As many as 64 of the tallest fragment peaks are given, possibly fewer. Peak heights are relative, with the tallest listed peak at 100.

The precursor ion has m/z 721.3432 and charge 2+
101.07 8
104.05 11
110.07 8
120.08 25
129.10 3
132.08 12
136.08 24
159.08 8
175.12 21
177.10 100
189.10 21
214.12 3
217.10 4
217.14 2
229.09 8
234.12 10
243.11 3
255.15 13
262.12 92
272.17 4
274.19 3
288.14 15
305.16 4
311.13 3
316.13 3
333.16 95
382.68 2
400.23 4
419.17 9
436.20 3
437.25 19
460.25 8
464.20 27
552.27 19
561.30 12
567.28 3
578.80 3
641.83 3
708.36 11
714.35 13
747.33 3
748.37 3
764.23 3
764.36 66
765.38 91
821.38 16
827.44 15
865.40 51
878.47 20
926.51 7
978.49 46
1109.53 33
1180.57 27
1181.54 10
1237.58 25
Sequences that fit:
1. [+57.0215]-FGAMLTPDDYVR (fairly high, 85%)
Error: +0.8 ppm
Matched intensity: 67%
Bonds covered: 10 of 11
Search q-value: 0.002
Neutral mass: 1440.672 Da
Stretches of unproven order: P7-D8
Marked peaks:
imm(M)	104.05
imm(F)	120.08
imm(Y)	136.08
y1	175.12
a1	177.10
a2	234.12
b2	262.12
y2	274.19
a3	305.16
b3	333.16
y6²⁺	382.68
a4	436.20
y3	437.25
b4	464.20
y4	552.27
y6-NH3	747.33
y6	764.36
y7	865.40
y8	978.49
y9	1109.53
y10	1180.57
y11	1237.58

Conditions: Derived from Caulobacter vibrioides. Experimental condition: strain: NA1000 derivative; material: cells; extract: anti-FLAG co-immunoprecipitation after formaldehyde crosslinking. The sample was digested using trypsin. Instrument = Q Exactive Plus; fragmentation = HCD.